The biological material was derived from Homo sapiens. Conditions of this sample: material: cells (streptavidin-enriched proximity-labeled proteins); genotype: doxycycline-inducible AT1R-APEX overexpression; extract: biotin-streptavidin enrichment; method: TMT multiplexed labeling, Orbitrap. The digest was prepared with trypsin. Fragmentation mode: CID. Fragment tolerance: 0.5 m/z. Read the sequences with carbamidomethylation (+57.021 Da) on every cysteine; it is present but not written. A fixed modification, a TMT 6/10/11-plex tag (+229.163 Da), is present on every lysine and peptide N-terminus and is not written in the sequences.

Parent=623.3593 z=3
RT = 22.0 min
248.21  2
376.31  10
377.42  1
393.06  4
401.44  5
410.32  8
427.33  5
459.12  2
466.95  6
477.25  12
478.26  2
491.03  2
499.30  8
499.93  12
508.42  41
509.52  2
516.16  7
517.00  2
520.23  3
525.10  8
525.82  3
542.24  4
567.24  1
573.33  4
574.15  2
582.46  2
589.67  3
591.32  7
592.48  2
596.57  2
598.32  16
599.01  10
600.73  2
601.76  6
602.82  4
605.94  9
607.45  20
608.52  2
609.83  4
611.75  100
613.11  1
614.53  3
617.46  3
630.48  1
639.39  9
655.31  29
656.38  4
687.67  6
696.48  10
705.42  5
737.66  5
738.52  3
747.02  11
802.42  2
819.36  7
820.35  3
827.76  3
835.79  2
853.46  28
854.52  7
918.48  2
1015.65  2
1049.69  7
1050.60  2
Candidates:
- PSQIPTPVNNNTK	99%
PTMs: only the fixed ones; Calculated monoisotopic mass: 1867.0569 Da; Share of listed intensity explained: 53%; Protein: Adenomatous polyposis coli protein (APC, P25054); Protein positions: 2802-2814; Organism: Homo sapiens; Order not shown by the fragments: P1-Q3, P5-T6
Assigned peaks:
376.31	y1
477.25	y2
591.32	y3
705.42	y4
819.36	y5
410.32	y5^2
918.48	y6
508.42	y7^2
607.45	y9^2
542.24	b3
655.31	b4
853.46	b6
427.33	b6^2
1049.69	b8
582.46	b9^2
639.39	b10^2
696.48	b11^2
747.02	b12^2
802.42	y5-17
598.32	y9-18^2
525.10	b8^2 or b3-17
377.42	y1+i
478.26	y2+i
592.48	y3+i
656.38	b4+i
820.35	y5+i
854.52	b6+i
1050.60	b8+i